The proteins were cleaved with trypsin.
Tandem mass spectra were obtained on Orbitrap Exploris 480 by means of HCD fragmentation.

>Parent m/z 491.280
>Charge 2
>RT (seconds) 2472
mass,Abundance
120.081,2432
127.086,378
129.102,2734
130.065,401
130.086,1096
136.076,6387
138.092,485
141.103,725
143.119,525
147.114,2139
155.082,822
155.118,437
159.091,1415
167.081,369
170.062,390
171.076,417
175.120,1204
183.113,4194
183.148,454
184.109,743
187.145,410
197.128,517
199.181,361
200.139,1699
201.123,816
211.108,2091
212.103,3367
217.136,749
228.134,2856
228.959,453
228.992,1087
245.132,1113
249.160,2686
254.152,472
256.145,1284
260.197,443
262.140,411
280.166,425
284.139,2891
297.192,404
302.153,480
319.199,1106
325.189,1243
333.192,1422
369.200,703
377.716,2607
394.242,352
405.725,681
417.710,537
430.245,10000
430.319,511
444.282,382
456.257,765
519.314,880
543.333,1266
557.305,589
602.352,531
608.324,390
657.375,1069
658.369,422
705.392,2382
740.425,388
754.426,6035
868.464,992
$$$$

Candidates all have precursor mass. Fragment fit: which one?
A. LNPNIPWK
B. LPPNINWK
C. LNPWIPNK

Answer: A

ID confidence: firm
Fragment annotation:
430.245 → y3
754.426 → y6
212.103 → int NP
284.139 → int PW
228.134 → b2
129.102 → y1-H2O
377.716 → y6²⁺
147.114 → y1
211.108 → b2-NH3
200.139 → a2
333.192 → y2
159.091 → immonium W
256.145 → int PW-CO
543.333 → y4
325.189 → b3
130.086 → y1-NH3
657.375 → y5
868.464 → y7
184.109 → int NP-CO
369.200 → y6-NH3²⁺
297.192 → a3